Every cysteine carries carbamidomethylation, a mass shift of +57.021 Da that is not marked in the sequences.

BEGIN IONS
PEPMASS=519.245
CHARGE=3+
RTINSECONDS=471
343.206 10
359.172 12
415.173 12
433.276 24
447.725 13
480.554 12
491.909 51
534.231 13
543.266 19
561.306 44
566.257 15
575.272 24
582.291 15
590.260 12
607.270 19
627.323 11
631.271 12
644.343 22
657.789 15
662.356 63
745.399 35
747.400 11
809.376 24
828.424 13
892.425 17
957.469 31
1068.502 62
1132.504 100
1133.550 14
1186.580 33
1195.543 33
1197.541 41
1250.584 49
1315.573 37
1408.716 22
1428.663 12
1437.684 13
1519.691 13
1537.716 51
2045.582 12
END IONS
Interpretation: QLTQEM[Oxidation]M[Oxidation]TEKER - 90%
Formula: C61H106N18O25S2 | Intensity explained: 28% | Backbone bonds with an ion: 4 of 11 | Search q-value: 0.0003
Peaks accounted for: 343.206 is b3, 534.231 is y8-H2O^2, 561.306 is y4, 575.272 is y9-CH4SO^2, 582.291 is b5-H2O, 607.270 is y9^2, 644.343 is y5-H2O, 657.789 is y10^2, 662.356 is y5, 892.425 is y7-CH4SO, 1250.584 is y10-CH4SO

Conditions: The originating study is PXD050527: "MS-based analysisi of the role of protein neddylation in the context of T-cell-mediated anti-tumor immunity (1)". Origin (species): Mus musculus. The study asks how protein neddylation (NEDD8 conjugation, dependent on NAE1) shapes CD8+ T-cell anti-tumor function. Proteomes of activated NAE1-knockout CD8+ T cells and of CD8+ T cells treated with the neddylation inhibitor MLN4924 were compared with controls, and NEDD8 interactors were examined. Proteins resolved by SDS-PAGE (4-12% Bis-Tris), SYPRO Ruby stained; each lane reduced, alkylated and in-gel trypsin digested; peptides analysed by LC-MS/MS on a timsTOF Pro. Sample conditions: extract: SDS-PAGE lane, in-gel tryptic digest. Digested with trypsin. Data were collected on timsTOF Pro.